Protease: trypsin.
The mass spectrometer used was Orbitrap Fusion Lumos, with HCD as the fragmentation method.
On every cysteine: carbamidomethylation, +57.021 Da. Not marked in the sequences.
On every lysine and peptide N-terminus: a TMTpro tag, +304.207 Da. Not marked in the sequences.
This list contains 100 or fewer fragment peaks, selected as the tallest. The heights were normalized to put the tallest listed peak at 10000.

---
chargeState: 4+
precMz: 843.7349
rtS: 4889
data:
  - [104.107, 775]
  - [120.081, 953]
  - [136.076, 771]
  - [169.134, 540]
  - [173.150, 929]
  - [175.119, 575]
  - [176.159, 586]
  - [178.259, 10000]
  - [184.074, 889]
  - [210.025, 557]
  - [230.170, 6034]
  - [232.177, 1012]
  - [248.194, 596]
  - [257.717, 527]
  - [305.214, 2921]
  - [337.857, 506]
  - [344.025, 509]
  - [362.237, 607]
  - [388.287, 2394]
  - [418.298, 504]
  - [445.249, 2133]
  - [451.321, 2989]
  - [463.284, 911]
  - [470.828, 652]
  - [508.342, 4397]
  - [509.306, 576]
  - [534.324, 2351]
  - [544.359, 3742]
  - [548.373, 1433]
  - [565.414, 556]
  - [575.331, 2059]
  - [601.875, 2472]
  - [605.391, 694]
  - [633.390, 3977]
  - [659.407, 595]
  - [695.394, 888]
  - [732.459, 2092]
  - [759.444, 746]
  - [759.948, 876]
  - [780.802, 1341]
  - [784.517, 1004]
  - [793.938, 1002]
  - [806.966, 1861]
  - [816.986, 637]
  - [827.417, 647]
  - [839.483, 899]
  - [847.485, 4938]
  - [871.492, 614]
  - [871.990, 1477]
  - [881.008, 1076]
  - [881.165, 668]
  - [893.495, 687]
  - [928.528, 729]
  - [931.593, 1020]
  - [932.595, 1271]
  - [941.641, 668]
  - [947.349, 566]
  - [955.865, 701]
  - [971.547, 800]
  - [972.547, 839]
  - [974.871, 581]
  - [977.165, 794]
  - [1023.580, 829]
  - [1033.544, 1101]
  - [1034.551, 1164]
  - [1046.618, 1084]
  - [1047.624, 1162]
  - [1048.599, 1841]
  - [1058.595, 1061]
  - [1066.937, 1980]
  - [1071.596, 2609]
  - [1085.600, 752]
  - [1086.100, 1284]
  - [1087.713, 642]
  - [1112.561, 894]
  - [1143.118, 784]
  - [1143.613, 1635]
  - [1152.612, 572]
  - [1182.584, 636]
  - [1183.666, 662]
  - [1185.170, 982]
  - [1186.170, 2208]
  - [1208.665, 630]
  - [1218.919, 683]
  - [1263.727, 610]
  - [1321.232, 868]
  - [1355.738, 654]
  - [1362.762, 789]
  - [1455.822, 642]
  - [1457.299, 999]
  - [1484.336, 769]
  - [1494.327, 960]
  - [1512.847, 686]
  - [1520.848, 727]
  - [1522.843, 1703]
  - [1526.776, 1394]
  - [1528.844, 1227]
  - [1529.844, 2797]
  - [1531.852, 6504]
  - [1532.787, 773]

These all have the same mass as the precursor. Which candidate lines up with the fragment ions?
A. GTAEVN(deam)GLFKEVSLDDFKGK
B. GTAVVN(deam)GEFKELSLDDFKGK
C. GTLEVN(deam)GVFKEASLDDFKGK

Answer: B, GTAVVN(deam)GEFKELSLDDFKGK. Totals of matched b and y ions: 13 for A, 19 for B and 12 for C.

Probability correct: 0.99
Assignments: immonium F = 120.08 | tag ion = 305.21 | b1 = 362.24 | y1 = 451.32 | b2 = 463.28 | y3²⁺ = 470.83 | y2 = 508.34 | b3 = 534.32 | y4²⁺ = 544.36 | y5²⁺ = 601.88 | a4 = 605.39 | b4 = 633.39 | b5 = 732.46 | y8²⁺ = 759.44 | y8²⁺+i = 759.95 | b10²⁺ = 806.97 | prec-NH3⁴⁺ = 839.48 | b6 = 847.49 | b11²⁺ = 871.49 | y10-NH3²⁺ = 871.99 | b13²⁺ = 971.55 | b8 = 1033.54 | b8+i = 1034.55 | b15²⁺ = 1085.60 | b15²⁺+i = 1086.10 | y4 = 1087.71 | b16²⁺ = 1143.12 | b16²⁺+i = 1143.61